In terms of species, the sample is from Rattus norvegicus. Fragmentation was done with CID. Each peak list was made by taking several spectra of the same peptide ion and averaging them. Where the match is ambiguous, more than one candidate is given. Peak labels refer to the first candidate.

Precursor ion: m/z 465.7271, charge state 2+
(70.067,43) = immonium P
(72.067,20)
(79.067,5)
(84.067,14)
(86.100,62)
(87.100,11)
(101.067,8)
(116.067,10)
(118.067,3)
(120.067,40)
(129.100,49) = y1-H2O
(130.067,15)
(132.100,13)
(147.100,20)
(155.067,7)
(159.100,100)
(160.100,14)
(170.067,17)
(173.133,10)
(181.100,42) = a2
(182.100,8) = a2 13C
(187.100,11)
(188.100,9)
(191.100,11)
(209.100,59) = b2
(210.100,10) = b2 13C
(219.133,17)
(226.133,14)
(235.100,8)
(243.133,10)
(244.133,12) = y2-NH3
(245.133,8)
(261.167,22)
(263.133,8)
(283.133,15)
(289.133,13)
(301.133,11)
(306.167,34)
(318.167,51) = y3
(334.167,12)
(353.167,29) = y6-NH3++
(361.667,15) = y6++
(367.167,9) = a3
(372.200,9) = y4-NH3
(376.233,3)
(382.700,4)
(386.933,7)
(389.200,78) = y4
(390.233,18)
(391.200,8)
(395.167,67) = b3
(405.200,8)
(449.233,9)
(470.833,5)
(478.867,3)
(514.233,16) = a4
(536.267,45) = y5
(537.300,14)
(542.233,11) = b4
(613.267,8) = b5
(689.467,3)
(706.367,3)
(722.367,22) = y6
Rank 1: Q[Gln->pyro-Glu]PWFAGNK
Reliability: probable
Chemical formula: C45H59N11O11
Calculated monoisotopic mass: 929.4396 Da
Share of listed intensity explained: 47%
Taxon: Rattus norvegicus
Order not shown by the fragments: Q1-P2, G6-K8